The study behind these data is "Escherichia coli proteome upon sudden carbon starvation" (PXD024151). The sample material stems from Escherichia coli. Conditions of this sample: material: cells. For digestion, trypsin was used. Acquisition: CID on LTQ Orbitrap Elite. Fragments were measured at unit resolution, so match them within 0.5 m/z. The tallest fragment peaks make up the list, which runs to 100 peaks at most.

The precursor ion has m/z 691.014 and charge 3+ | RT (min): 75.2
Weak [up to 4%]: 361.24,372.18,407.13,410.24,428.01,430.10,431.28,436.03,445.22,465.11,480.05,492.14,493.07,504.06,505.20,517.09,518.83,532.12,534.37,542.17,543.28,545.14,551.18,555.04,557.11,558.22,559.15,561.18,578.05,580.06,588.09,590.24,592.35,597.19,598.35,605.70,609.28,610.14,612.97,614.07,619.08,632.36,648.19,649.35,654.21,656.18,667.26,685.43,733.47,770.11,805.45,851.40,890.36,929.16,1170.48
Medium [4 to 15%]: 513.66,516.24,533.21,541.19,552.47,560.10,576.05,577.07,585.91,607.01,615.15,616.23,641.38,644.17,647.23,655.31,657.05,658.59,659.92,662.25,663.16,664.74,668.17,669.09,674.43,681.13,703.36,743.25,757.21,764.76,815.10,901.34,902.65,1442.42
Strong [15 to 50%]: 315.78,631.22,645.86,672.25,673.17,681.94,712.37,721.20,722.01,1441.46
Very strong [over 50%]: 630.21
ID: RDVNTVSEPDSQIPPGFRG - 0.99
Mods: none
Molecular formula: C88H139N27O31
Theoretical neutral mass: 2070.0130 Da
Share of listed intensity explained: 41%
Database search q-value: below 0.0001
From protein: Replication restart protein DnaT (dnaT, Q8XB55)
Position in protein: 161-179
Protein's organism: Escherichia coli
Neutral mass: 2070.020 Da
Stretches of unproven order: R1-E8, P9-Q12, P15-G19
Fragment assignments: y5 533.21, y6 630.21, y6^2 315.78, y11 1170.48, y11^2 585.91, b8 901.34, b12^2 664.74, b13 1441.46, b13^2 721.20, b6-18 667.26, b13-18^2 712.37, y7 or y14^2 743.25, y5+i 534.37, y6+i 631.22, b13+i 1442.42